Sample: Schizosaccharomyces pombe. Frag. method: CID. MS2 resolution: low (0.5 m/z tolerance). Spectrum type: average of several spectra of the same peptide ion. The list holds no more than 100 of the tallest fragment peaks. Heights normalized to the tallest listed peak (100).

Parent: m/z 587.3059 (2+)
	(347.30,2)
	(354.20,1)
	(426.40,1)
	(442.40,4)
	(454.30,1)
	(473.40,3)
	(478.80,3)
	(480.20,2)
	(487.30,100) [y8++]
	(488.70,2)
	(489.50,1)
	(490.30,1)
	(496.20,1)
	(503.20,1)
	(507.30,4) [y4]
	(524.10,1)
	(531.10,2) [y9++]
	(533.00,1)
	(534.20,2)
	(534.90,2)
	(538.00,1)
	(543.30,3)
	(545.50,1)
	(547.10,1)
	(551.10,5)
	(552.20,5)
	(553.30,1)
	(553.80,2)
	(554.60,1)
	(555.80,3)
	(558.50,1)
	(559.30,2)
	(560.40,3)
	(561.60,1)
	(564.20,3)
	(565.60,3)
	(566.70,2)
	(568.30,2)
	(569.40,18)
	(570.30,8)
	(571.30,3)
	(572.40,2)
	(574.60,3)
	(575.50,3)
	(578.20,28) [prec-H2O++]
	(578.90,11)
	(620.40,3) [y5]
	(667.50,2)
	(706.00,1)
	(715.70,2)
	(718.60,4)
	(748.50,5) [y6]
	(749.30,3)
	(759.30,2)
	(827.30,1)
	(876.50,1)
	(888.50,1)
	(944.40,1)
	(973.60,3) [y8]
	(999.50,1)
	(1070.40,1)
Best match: LSPQQIC(cam)TAR (confident)
Modifications: carbamidomethylation on C7
Elemental formula: C48H84N16O16S
Calculated mass: 1172.5972 Da
Bonds covered: 5 of 9
From protein: SWI/SNF and RSC complexes subunit ssr4 (ssr4, Q9P7Y0)
Organism: Schizosaccharomyces pombe
Residues the ladder does not order: P3-Q4, C7-R10